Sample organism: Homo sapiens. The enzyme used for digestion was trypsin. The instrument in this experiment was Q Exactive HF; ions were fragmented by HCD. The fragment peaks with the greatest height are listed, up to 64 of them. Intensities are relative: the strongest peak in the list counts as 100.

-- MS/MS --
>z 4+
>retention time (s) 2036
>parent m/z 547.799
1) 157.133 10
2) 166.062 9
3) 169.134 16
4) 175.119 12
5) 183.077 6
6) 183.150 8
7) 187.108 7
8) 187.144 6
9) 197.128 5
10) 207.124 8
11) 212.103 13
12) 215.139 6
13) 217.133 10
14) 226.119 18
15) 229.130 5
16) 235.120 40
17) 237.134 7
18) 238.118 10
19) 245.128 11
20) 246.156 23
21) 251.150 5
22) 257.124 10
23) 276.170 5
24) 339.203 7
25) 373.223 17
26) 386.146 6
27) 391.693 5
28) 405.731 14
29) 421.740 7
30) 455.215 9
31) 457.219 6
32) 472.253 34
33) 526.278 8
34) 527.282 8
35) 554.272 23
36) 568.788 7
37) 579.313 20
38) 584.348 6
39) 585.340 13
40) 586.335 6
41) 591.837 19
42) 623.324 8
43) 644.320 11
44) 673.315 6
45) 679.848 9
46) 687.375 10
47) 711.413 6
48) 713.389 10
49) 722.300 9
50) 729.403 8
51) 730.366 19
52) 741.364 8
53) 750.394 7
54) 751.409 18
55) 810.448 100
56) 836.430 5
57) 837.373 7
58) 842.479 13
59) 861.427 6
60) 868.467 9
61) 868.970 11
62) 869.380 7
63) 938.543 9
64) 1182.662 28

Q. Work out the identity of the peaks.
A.
mz,ion
175.119,y(1) +R
246.156,y(2) +A
472.253,y(4) +PE
585.340,y(5) +I
713.389,y(6) +Q
810.448,y(7) +P
405.731,y(7) 2+
938.543,y(8) +K
1182.662,y(10) +PF
591.837,y(10) 2+
751.409,y(13) 2+ +YGV
868.467,y(15) 2+ +PH
579.313,y(15) 3+
687.375,y(18) 3+ +QPV
257.124,b(2) +[Carbamidomethyl]-AQ
229.130,a(2)
169.134,int PV-CO
197.128,int PV
207.124,int PH-CO
217.133,int PF-CO
226.119,int QP
235.120,int PH
245.128,int PF
276.170,int FK
339.203,int PQI
373.223,int PFK
457.219,int HYGV
554.272,int PHYGV
868.970,y(15) 2+ isotope

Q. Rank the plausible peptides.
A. {"[Carbamidomethyl]-AQPVPHYGVPFKPQIPEAR": "85%", "anything else": "15%"}

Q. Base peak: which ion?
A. At m/z 810.448: y(7), corresponding to the last 7 residues (PQIPEAR), charge 1+.